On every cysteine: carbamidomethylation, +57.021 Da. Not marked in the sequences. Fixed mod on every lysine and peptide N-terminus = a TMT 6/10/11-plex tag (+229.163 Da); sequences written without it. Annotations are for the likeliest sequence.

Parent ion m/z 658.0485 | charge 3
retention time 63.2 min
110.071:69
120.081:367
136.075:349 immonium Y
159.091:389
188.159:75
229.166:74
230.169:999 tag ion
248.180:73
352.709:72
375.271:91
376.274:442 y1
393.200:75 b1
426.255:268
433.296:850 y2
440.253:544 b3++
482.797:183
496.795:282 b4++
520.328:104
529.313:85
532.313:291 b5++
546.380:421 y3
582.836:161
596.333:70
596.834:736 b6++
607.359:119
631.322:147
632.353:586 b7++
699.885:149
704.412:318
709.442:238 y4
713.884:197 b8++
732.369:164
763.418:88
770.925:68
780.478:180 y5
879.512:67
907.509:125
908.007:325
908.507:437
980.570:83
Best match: M(+31.99)KEIAEAYLGK - 90%
Calculated mass: 1971.1319 Da
Matched intensity: 60%
Bonds covered: 9 of 10
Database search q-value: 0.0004
Species: Mus musculus
Observed mass: 1971.124 Da
Order taken from the database: K2-E3

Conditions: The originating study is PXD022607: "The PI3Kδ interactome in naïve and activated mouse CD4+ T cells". Sample: Mus musculus. Sample conditions: material: CD4+ T cell blasts; extract: streptavidin affinity purification; mixed: p110δ-AviTag vs control pull-down, unstimulated vs TCR-stimulated. Proteolysis: trypsin. Precursors were fragmented using HCD; instrument: Q Exactive Plus.